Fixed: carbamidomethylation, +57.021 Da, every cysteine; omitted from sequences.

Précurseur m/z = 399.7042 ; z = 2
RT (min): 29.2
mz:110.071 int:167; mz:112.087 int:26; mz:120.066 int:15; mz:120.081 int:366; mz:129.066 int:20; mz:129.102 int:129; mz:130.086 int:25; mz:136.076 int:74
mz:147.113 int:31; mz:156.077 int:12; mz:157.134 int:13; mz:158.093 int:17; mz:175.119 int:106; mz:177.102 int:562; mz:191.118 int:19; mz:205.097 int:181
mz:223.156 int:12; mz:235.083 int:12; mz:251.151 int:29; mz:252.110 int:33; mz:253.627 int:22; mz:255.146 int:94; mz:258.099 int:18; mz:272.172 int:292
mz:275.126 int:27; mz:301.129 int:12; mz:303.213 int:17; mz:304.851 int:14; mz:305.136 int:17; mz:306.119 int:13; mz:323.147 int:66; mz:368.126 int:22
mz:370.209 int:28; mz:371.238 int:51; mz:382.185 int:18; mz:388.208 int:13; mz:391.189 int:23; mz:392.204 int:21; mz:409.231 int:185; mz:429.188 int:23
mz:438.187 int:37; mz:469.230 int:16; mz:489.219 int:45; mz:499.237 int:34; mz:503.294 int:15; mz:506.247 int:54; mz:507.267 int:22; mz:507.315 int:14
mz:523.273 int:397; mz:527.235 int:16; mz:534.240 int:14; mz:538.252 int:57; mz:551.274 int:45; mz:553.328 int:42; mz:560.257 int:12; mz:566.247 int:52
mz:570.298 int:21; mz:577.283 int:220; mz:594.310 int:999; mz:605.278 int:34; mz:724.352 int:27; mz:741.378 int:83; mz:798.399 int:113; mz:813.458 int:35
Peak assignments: y1 +R (175.119), y2 +P (272.172), y3 +H (409.231), y4 +N (523.273), y5 +A (594.310), y6 +F (741.378), b2 +GF (205.097), b5 +ANH (527.235), y1-NH3 (158.093), y2-NH3 (255.146), y3-NH3 (392.204), y4-NH3 (506.247), y4-NH3(2+) (253.627), y5-NH3 (577.283), y6-NH3 (724.352), a2 (177.102), prec-NH3(2+) (391.189), prec (798.399), int(NH) (252.110), int(ANH) (323.147), immonium H (110.071), immonium R-NH3 (112.087), immonium F (120.081)
Top candidate: GFANHPR
Match confidence: 0.99
Mods: none
Mass error: +0.7 ppm
Matched intensity: 78%
Backbone bonds with an ion: 6 of 6
Precursor neutral mass: 797.394 Da
Cleavage: one end was not made by the enzyme
Residues the ladder does not order: none

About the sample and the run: Protease for the digest: trypsin. Run on Orbitrap Exploris 480.